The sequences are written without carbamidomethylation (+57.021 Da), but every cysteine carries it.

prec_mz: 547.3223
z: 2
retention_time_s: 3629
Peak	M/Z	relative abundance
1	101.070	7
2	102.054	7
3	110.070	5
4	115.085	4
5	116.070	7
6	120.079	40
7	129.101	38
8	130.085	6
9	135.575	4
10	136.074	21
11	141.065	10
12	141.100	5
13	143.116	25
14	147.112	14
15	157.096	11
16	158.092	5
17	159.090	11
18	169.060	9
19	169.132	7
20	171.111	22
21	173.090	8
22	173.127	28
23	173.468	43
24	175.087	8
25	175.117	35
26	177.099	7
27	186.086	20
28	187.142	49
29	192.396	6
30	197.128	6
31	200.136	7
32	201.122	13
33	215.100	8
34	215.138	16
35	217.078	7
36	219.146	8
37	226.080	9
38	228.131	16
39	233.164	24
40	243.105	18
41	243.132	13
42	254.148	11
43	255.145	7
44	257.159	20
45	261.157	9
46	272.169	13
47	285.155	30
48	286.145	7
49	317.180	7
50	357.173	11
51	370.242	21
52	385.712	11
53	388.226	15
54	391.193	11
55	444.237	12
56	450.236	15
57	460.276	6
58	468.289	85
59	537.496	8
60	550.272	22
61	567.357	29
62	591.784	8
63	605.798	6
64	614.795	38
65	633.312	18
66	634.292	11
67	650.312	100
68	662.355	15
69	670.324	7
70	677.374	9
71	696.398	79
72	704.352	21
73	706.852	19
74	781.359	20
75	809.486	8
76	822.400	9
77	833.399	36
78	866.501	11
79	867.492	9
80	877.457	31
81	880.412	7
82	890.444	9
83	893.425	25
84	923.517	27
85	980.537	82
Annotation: [(102.054, "imm E"), (143.116, "a2"), (158.092, "y1-NH3"), (171.111, "b2"), (175.117, "y1"), (200.136, "a3"), (228.131, "b3"), (255.145, "y2-NH3"), (257.159, "a4"), (272.169, "y2"), (285.155, "b4"), (357.173, "internal GGIE"), (468.289, "y4"), (567.357, "y5"), (696.398, "y6"), (809.486, "y7"), (866.501, "y8"), (923.517, "y9"), (980.537, "y10")]
Plausible peptides:
1. IGGGIEVPVPR | 99%
Formula: C49H84N14O14
Matched intensity: 33%
Bonds covered: 9 of 10
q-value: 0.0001
Stretches of unproven order: P8-V9

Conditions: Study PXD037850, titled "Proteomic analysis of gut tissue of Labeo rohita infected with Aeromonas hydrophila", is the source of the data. Sample origin: Labeo rohita. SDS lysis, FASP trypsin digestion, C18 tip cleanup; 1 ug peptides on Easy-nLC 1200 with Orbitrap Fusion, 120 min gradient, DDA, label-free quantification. Experimental condition: material: intestine tissue; treatment: vehicle (PBS injection); time: 48 hours post infection. The proteins had been digested by trypsin. MS2 spectra: HCD, acquired on Orbitrap Fusion.